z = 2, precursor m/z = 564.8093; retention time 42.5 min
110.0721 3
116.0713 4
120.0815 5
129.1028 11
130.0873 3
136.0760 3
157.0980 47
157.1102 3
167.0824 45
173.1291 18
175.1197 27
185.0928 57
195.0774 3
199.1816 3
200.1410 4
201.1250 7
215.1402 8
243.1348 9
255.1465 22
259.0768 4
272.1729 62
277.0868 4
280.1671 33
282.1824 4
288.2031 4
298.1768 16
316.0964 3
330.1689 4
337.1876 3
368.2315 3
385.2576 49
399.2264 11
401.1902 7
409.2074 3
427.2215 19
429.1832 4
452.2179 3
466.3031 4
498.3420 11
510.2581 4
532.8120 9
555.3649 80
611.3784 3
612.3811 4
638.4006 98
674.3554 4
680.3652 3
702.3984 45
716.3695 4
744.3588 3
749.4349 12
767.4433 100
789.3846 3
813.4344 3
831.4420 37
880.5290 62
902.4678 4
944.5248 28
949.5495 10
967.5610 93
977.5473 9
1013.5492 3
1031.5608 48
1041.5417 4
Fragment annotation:
175.1197 y1
272.1729 y2
385.2576 y3
498.3420 y4
555.3649 y5
702.3984 y6
831.4420 y7
944.5248 y8
1031.5608 y9
185.0928 b2
298.1768 b3
427.2215 b4
744.3588 b7
157.1102 y1-H2O
255.1465 y2-NH3
368.2315 y3-NH3
638.4006 y6-CH4SO
767.4433 y7-CH4SO
813.4344 y7-H2O
880.5290 y8-CH4SO
967.5610 y9-CH4SO
1013.5492 y9-H2O
167.0824 b2-H2O
280.1671 b3-H2O
409.2074 b4-H2O
510.2581 b5-CH4SO
680.3652 b7-CH4SO
157.0980 a2
399.2264 a4
716.3695 a7
532.8120 precursor-CH4SO 2+
173.1291 int. SL-CO
201.1250 int. SL
215.1402 int. LE-CO
243.1348 int. LE
259.0768 int. EM[Oxidation]-H2O
277.0868 int. EM[Oxidation]
330.1689 int. SLE
Rank 1: PSLEM[Oxidation]GILPR
Confidence: near certain, 99%
Alternatives: none
PTMs: oxidation on M5 | Precursor error: +2.8 ppm | Backbone bonds with an ion: 9 of 9 | Measured neutral mass: 1127.604 Da

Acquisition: Derived from Homo sapiens. Dissociation method: HCD.